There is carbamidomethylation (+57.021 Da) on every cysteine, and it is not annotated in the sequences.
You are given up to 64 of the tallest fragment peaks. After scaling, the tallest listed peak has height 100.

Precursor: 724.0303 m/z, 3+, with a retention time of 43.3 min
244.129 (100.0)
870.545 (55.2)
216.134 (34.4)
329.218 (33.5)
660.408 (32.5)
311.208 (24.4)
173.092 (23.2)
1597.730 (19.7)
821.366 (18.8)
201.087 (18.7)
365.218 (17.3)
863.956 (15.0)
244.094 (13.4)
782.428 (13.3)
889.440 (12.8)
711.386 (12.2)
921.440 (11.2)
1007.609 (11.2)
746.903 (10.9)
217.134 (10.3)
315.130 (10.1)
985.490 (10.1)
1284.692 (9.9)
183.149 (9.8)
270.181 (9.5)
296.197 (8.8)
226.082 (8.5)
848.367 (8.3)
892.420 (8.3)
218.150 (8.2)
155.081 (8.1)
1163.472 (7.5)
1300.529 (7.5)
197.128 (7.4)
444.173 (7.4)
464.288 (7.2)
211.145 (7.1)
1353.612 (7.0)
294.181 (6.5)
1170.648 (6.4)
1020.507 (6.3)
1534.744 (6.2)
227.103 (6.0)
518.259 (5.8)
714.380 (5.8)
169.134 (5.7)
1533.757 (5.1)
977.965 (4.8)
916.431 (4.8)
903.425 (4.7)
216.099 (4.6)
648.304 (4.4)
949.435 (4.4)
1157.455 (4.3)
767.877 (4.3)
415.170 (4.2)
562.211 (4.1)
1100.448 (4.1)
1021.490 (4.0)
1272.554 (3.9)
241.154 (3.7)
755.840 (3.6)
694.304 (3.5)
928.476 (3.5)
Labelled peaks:
218.150: y2 +AK
365.218: y3 +F
464.288: y4 +V
660.408: y6 +PV
870.545: y8 +PL
1007.609: y9 +H
1170.648: y10 +Y
1284.692: y11 +N
711.386: y12^2+ +H
746.903: y13^2+ +A
782.428: y14^2+ +A
863.956: y15^2+ +Y
928.476: y16^2+ +E
985.490: y17^2+ +N
201.087: b2 +AE
315.130: b3 +N
444.173: b4 +E
1163.472: b10
1300.529: b11 +H
755.840: b13^2+ +PL
903.425: b16^2+ +PVV
173.092: a2
296.197: internal-PVV
415.170: internal-HNY
Call: AENEYAAHNYHPLPVVFAK (confidence 99%)
Modified residues: none
Calculated mass: 2169.0643 Da
Matched intensity: 40%
Observed mass: 2169.069 Da
Specificity: one end was not made by the enzyme

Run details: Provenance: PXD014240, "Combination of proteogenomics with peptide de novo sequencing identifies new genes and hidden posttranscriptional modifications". Species of origin: Sordaria macrospora. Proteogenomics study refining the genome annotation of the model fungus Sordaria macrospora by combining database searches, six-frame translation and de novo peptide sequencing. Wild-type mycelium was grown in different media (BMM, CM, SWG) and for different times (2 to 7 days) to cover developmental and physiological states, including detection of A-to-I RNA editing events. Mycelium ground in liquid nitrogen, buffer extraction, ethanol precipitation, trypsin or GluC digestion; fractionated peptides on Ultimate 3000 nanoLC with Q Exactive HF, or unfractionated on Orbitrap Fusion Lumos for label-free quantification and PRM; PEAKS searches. Protease used: trypsin.